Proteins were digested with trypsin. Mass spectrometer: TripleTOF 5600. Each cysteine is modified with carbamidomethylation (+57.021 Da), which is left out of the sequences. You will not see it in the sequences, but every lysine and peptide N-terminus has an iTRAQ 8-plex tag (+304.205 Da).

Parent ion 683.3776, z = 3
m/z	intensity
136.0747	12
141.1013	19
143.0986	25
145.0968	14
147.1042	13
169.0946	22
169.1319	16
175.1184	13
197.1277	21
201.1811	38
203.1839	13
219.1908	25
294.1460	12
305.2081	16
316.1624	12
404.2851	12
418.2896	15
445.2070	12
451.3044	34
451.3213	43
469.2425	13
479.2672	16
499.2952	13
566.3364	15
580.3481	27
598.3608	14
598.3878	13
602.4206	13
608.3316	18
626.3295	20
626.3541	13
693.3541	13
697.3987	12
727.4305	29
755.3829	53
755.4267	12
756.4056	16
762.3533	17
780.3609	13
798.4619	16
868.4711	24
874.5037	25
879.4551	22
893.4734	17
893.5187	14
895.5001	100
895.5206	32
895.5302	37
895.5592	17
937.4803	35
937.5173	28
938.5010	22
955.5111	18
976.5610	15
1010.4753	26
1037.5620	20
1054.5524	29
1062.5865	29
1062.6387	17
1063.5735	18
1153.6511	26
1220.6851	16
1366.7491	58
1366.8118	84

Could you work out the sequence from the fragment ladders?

Taking the precursor at m/z 683.3776 with its charge of 3+, we get a neutral mass of 2047.111 Da.

Stepping through the y ions from the C-terminus, beginning from water plus a proton (19.018):
y1 451.3213: +432.3035 = K(+304.21)
y3 727.4305: +276.1092 = maybe E + F; order not shown
y4 798.4619: +71.0314 = A
y5 895.5206: +97.0587 = P
Taking the last y ion from MH+ leaves 1152.60 = an open gap

b ladder, starting at 1.007 for a proton, read from the N-terminus:
b2 479.2672: +478.2599 = a gap consistent with S + S, after taking off the terminal +304.21
b3 626.3541: +147.0869 = F
b4 755.3829: +129.0288 = E
b5 868.4711: +113.0882 = L/I
b6 955.5111: +87.0400 = S
b8 1153.6511: +198.1400 = a gap consistent with V + V

Reading, N- to C-terminus: [gap 478.2599]FELS[gap 198.1400]PA[gap 276.1092]K (unresolved stretches are given as masses). Mass does not tell L from I, so L stands for either.

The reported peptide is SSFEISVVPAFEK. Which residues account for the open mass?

[iTRAQ8plex]-SS accounts for the 478.2599 gap (calc. 478.269).
VV accounts for the 198.1400 gap (calc. 198.137).
FE accounts for the 276.1092 gap (calc. 276.111).
Total: 2047.145 Da calculated, 2047.111 Da from the precursor.

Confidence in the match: secure, 98%
Explained peaks: 451.32 y1, 727.43 y3, 798.46 y4, 895.52 y5, 479.27 b2, 626.35 b3, 755.38 b4, 868.47 b5, 955.51 b6, 1054.55 b7, 1153.65 b8, 976.56 y6-H2O, 608.33 b3-H2O, 937.48 b6-H2O, 598.36 a3, 445.21 int PAFE